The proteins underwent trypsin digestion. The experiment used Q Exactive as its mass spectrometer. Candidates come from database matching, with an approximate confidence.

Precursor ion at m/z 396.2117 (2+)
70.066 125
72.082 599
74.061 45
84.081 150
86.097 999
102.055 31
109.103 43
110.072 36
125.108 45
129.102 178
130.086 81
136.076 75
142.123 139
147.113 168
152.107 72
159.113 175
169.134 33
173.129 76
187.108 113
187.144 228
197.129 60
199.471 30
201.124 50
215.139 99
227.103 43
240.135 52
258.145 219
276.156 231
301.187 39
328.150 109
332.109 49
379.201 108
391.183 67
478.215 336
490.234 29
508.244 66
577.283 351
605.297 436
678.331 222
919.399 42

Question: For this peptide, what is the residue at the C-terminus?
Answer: That is lysine (K).

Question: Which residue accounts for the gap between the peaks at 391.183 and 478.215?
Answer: A difference of 87.032 is observed; it matches serine (S), residue mass 87.032.

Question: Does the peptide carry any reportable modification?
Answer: No, nothing to report.

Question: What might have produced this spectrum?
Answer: LTVSDEK 0.99

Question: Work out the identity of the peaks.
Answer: 72.082 -> V immonium | 74.061 -> T immonium | 84.081 -> K-NH3 immonium | 86.097 -> L/I immonium | 102.055 -> E immonium | 129.102 -> y1-H2O | 130.086 -> y1-NH3 | 147.113 -> y1 | 159.113 -> internal VS-CO | 173.129 -> internal TV-CO | 187.108 -> internal VS | 187.144 -> a2 | 197.129 -> b2-H2O | 201.124 -> internal TV | 215.139 -> b2 | 258.145 -> y2-H2O | 276.156 -> y2 | 332.109 -> internal SDE | 391.183 -> y3 | 478.215 -> y4 | 577.283 -> y5 | 678.331 -> y6